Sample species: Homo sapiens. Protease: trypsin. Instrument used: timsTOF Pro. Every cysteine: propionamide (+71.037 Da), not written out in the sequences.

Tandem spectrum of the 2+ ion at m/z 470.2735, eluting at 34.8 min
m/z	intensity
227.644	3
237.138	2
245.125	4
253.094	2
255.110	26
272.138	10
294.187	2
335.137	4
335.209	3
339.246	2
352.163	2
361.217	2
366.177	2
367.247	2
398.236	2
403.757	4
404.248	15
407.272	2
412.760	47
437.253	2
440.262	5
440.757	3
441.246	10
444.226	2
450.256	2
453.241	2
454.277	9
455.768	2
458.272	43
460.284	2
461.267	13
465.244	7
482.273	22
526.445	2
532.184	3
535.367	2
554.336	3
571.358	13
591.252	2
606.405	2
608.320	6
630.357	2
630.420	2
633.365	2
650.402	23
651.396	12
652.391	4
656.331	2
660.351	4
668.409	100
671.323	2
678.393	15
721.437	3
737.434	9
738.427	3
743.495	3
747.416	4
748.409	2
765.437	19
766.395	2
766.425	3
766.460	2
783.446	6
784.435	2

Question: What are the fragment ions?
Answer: 245.125 = y2-NH3; 255.110 = b2-NH3; 272.138 = b2; 352.163 = b3-NH3; 361.217 = y3; 367.247 = int(RPL); 403.757 = y7-H2O++; 404.248 = y7-NH3++; 412.760 = y7++; 440.262 = y4-H2O; 441.246 = y4-NH3; 454.277 = a4; 458.272 = y4; 461.267 = prec-H2O++; 465.244 = b4-NH3; 482.273 = b4; 554.336 = y5-NH3; 571.358 = y5; 650.402 = y6-H2O; 668.409 = y6; 678.393 = b6; 737.434 = a7; 747.416 = b7-H2O; 748.409 = b7-NH3; 765.437 = b7

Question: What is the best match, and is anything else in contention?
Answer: DRPLPVSR
How sure: 0.99
Other candidates: nothing close

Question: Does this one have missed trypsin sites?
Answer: No site was missed.

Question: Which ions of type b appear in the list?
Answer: b2, b4, b6 and b7.

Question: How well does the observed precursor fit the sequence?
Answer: With a calculated m/z of 470.2722, the error comes to +2.9 ppm.